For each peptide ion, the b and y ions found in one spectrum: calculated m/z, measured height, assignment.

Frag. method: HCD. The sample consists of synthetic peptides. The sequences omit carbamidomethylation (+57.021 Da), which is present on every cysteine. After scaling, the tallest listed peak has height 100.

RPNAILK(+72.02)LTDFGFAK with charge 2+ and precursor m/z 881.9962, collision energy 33
147.113   100.0 <y1>
218.150   90.6 <y2>
365.218   22.7 <y3>
422.240   23.5 <y4>
569.308   56.3 <y5>
597.846   19.5 <b10^2+>
865.525   35.0 <b7>
978.609   28.9 <b8>
1194.684   52.9 <b10>

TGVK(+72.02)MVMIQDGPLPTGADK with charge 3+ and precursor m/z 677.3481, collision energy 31
147.113   5.6 <y1>
159.076   4.7 <b2>
246.127   0.3 <y5^2+>
258.145   5.4 <b3>
262.140   2.4 <y2>
333.177   5.2 <y3>
351.195   4.8 <y7^2+>
390.198   23.8 <y4>
399.721   32.5 <y8^2+>
428.232   2.0 <y9^2+>
458.261   0.2 <b4>
665.331   0.1 <b12^2+>
701.383   15.6 <y7>
798.436   100.0 <y8>
855.457   2.9 <y9>
886.950   0.8 <y16^2+>
936.484   1.4 <y17^2+>

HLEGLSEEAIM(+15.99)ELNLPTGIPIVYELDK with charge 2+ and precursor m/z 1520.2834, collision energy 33
147.113   5.9 <y1>
251.150   21.1 <b2>
262.140   13.2 <y2>
375.224   13.7 <y3>
380.193   6.3 <b3>
437.214   6.8 <b4>
504.266   13.7 <y4>
550.298   13.9 <b5>
637.330   8.9 <b6>
667.330   36.1 <y5>
766.398   22.7 <y6>
848.417   4.4 <b15^2+>
895.416   11.9 <b8>
966.453   27.7 <b9>
976.535   100.0 <y8>
1079.537   23.5 <b10>
1146.641   9.6 <y10>
1226.572   5.9 <b11>
1247.688   4.2 <y11>
1344.741   39.2 <y12>
1355.615   7.2 <b12>
1457.825   7.2 <y13>
1468.699   6.7 <b13>
1571.868   5.9 <y14>
1582.742   10.7 <b14>
1684.952   3.4 <y15>
1695.826   10.4 <b15>

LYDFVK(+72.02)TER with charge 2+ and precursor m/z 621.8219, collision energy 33
175.119   14.5 <y1>
277.155   10.0 <b2>
304.162   2.2 <y2>
352.701   0.7 <y5^2+>
392.182   15.1 <b3>
405.209   10.3 <y3>
426.235   1.0 <y6^2+>
539.250   1.1 <b4>
605.325   31.7 <y4>
704.394   24.1 <y5>
851.462   36.1 <y6>
966.489   100.0 <y7>
1129.552   26.4 <y8>

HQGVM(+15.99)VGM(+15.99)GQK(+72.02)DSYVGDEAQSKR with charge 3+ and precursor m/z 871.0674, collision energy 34
175.119   13.9 <y1>
266.125   17.9 <b2>
285.129   1.9 <b5^2+>
295.174   1.8 <y5^2+>
303.214   4.4 <y2>
323.146   3.1 <b3>
359.696   4.5 <y6^2+>
363.174   4.1 <b7^2+>
390.246   12.5 <y3>
417.209   2.4 <y7^2+>
422.215   11.4 <b4>
436.691   4.2 <b8^2+>
445.720   8.1 <y8^2+>
465.202   1.7 <b9^2+>
495.254   9.5 <y9^2+>
518.305   6.8 <y4>
569.250   14.9 <b5>
576.786   2.7 <y10^2+>
589.342   15.0 <y5>
620.302   5.4 <y11^2+>
629.289   7.8 <b11^2+>
668.318   19.4 <b6>
677.815   2.5 <y12^2+>
686.803   1.7 <b12^2+>
718.384   23.9 <y6>
725.340   9.9 <b7>
730.319   3.7 <b13^2+>
777.873   3.5 <y13^2+>
833.411   13.7 <y7>
872.375   11.2 <b8>
890.433   100.0 <y8>
989.501   51.2 <y9>
1057.455   15.5 <b10>
1152.564   20.7 <y10>
1173.539   1.9 <y21^2+>
1239.596   21.9 <y11>
1257.571   3.6 <b11>
1354.623   25.4 <y12>
1372.598   3.1 <b12>
1459.630   3.5 <b13>
1554.739   11.0 <y13>
1739.819   2.3 <y15>

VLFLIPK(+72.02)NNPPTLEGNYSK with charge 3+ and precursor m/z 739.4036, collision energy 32
147.113   11.1 <y1>
213.160   100.0 <b2>
234.145   31.1 <y2>
360.228   81.0 <b3>
397.208   11.1 <y3>
473.312   37.1 <b4>
511.251   9.5 <y4>
553.280   60.4 <y10^2+>
568.273   45.4 <y5>
586.396   13.0 <b5>
667.323   1.0 <y12^2+>
697.315   40.7 <y6>
810.399   8.0 <y7>
815.907   35.2 <y14^2+>
883.565   1.6 <b7>
911.447   12.5 <y8>
997.608   2.3 <b8>
1002.525   14.6 <y17^2+>
1008.500   30.9 <y9>
1035.549   2.5 <b18^2+>
1105.552   94.4 <y10>
1219.595   6.6 <y11>
1333.638   16.6 <y12>

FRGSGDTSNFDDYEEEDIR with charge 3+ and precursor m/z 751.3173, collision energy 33
175.119   30.8 <y1>
288.203   100.0 <y2>
304.177   3.2 <b2>
361.167   5.5 <b7^2+>
395.682   6.8 <y6^2+>
403.230   15.8 <y3>
448.230   3.6 <b4>
505.252   2.8 <b5>
532.273   16.8 <y4>
535.239   5.6 <b10^2+>
620.279   35.8 <b6>
661.315   45.6 <y5>
721.326   22.5 <b7>
790.358   76.0 <y6>
808.358   20.2 <b8>
922.401   65.6 <b9>
953.421   39.6 <y7>
1068.448   40.7 <y8>
1069.470   24.7 <b10>
1183.475   52.7 <y9>
1184.497   38.6 <b11>
1299.524   24.4 <b12>
1330.543   15.8 <y10>
1444.586   3.8 <y11>

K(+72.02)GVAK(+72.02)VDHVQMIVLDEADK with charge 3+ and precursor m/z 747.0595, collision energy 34
147.113   32.0 <y1>
258.145   61.0 <b2>
262.140   20.3 <y2>
333.177   19.4 <y3>
357.213   63.6 <b3>
428.250   13.1 <b4>
462.219   19.8 <y4>
490.264   13.3 <b8^2+>
517.265   10.9 <y9^2+>
539.798   5.2 <b9^2+>
577.246   19.6 <y5>
603.828   25.1 <b10^2+>
628.366   6.0 <b5>
669.348   15.3 <b11^2+>
690.330   28.8 <y6>
699.358   7.2 <y12^2+>
725.890   3.1 <b12^2+>
756.872   5.8 <y13^2+>
789.399   27.5 <y7>
806.406   8.8 <y14^2+>
842.462   7.4 <b7>
902.483   20.3 <y8>
906.464   17.2 <y15^2+>
941.983   42.7 <y16^2+>
979.521   10.1 <b8>
991.517   13.2 <y17^2+>
1020.028   30.0 <y18^2+>
1033.523   100.0 <y9>
1161.582   24.2 <y10>
1260.650   11.3 <y11>
1337.688   4.8 <b11>
1397.709   5.0 <y12>
1512.736   8.4 <y13>
1611.805   4.9 <y14>

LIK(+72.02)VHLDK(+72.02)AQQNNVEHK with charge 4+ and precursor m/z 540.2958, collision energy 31
142.589   7.8 <y2^2+>
147.113   100.0 <y1>
227.175   82.0 <b2>
284.172   68.0 <y2>
290.147   12.2 <y7^3+>
332.213   22.0 <b5^2+>
370.688   2.0 <y6^2+>
423.218   3.0 <y10^3+>
427.292   38.0 <b3>
446.269   20.4 <b7^2+>
473.605   14.1 <b11^3+>
498.746   8.1 <y8^2+>
499.255   12.1 <y12^3+>
512.283   42.7 <y4>
526.360   5.7 <b4>
534.265   96.8 <y9^2+>
544.941   22.8 <y13^3+>
549.634   13.5 <b13^3+>
577.964   9.8 <y14^3+>
581.845   24.2 <b9^2+>
626.326   33.4 <y5>
634.323   33.1 <y10^2+>
644.669   70.0 <y15^3+>
645.874   14.2 <b10^2+>
663.419   22.0 <b5>
671.357   5.6 <b16^3+>
691.837   4.9 <y11^2+>
709.904   12.8 <b11^2+>
740.369   52.3 <y6>
748.379   14.7 <y12^2+>
766.925   5.1 <b12^2+>
776.503   12.3 <b6>
868.427   40.9 <y7>
891.530   7.7 <b7>
966.500   8.3 <y15^2+>
996.486   18.1 <y8>
1067.523   10.2 <y9>
1091.646   4.6 <b8>
1382.666   3.3 <y11>
1495.750   1.5 <y12>